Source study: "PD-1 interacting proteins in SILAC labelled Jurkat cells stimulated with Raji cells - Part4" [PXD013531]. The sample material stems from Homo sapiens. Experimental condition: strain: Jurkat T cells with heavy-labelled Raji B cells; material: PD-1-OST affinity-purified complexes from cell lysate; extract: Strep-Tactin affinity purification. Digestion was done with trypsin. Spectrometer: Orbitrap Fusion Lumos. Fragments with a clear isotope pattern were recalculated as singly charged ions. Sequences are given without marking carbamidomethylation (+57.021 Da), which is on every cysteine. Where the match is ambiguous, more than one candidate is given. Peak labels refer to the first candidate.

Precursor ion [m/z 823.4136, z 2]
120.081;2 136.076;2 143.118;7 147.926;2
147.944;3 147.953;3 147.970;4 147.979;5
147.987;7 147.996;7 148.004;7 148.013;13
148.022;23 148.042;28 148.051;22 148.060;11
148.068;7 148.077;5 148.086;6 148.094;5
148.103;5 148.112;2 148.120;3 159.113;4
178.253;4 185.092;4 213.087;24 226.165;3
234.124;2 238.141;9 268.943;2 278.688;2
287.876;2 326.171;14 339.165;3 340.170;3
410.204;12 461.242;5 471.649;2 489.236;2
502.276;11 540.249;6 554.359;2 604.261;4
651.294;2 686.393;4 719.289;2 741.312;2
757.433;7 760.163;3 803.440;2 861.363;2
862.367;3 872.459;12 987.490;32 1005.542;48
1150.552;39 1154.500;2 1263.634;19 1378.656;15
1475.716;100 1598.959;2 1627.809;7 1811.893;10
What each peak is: [(226.165, "y(2) +AK(+8)"), (502.276, "y(4) +FE"), (686.393, "y(6) +AI"), (757.433, "y(7) +A"), (872.459, "y(8) +D"), (987.490, "y(9) +D"), (1150.552, "y(10) +Y"), (1263.634, "y(11) +L"), (1378.656, "y(12) +D"), (1475.716, "y(13) +P"), (143.118, "a(2)"), (185.092, "internal PD-CO"), (213.087, "internal PD"), (326.171, "internal IPD"), (461.242, "internal AIFE"), (489.236, "internal PDLY"), (604.261, "internal PDLYD"), (719.289, "internal PDLYDD"), (120.081, "Imm-F"), (136.076, "Imm-Y")]
Potential peptides:
- GIPDLYDDAAIFEAK(+8)	near certain, 99%
PTMs: a heavy SILAC label on K15
Chemical formula: C69[13C]6H112N14[15N]2O25
Theoretical neutral mass: 1644.8127 Da
Mass error: -0.0 ppm
Share of listed intensity explained: 50%
Bond coverage: 10 of 14
Observed mass: 1644.813 Da